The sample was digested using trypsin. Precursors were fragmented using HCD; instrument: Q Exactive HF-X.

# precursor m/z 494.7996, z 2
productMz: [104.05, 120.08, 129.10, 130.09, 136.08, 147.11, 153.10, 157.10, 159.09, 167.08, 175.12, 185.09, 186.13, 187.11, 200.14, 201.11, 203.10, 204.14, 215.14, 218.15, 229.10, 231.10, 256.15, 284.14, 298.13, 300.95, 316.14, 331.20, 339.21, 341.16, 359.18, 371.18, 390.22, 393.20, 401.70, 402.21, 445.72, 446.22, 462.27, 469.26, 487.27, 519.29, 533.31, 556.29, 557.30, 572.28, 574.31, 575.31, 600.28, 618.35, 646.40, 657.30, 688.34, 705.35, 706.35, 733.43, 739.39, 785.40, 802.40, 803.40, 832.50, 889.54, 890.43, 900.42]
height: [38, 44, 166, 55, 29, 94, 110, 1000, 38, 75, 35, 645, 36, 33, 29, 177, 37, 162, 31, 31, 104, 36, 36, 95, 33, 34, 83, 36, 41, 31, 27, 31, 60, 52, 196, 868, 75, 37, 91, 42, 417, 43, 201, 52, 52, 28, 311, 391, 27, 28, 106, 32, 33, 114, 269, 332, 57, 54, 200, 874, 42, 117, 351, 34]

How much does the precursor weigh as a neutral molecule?
987.585 Da, where the mass equals 2 times (m/z − 1.00728).

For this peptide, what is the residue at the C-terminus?
Arginine (R).

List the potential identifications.
VGVSLATVSR (firm)

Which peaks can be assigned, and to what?
b2	157.10
y7	733.43
y5	533.31
a2	129.10
y6	646.40
y4	462.27
y8	832.50
y1	175.12